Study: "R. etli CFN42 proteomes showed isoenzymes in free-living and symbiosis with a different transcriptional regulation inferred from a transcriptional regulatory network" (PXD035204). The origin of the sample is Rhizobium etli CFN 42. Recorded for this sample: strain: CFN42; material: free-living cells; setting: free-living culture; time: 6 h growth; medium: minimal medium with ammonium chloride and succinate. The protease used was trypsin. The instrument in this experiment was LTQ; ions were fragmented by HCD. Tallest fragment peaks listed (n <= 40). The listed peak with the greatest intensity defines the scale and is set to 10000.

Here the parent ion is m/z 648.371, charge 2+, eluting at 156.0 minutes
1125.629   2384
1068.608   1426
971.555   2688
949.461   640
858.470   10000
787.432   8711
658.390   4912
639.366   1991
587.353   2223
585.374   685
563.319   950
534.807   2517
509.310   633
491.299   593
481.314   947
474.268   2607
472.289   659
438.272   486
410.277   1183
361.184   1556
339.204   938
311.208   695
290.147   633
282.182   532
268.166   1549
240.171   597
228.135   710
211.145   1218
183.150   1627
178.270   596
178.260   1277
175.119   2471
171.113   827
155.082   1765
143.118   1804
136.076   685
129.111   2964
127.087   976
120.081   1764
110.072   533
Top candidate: GLGPLAEAILADR
Assignment confidence: 0.99
Formula: C57H98N16O18
Calculated mass: 1294.7245 Da
Share of listed intensity explained: 85%
From protein: Small ribosomal subunit protein bS1 (RHE_CH00891, Q2KBT4)
Stretches of unproven order: G1-L2
Marked peaks:
1125.629   2384 <y11>
1068.608   1426 <y10>
971.555   2688 <y9>
949.461   640 <?>
858.470   10000 <y8>
787.432   8711 <y7>
658.390   4912 <y6>
639.366   1991 <precursor-H2O++>
587.353   2223 <y5>
585.374   685 <?>
563.319   950 <y11++>
534.807   2517 <y10++>
509.310   633 <b6>
491.299   593 <b6-H2O>
481.314   947 <a6>
474.268   2607 <y4>
472.289   659 <?>
438.272   486 <b5>
410.277   1183 <a5>
361.184   1556 <y3>
339.204   938 <int GPLA>
311.208   695 <?>
290.147   633 <y2>
282.182   532 <int PLA>
268.166   1549 <int LGP>
240.171   597 <?>
228.135   710 <b3>
211.145   1218 <int PL>
183.150   1627 <int PL-CO>
178.270   596 <?>
178.260   1277 <?>
175.119   2471 <y1>
171.113   827 <b2>
155.082   1765 <int GP>
143.118   1804 <a2>
136.076   685 <?>
129.111   2964 <?>
127.087   976 <int GP-CO>
120.081   1764 <?>
110.072   533 <?>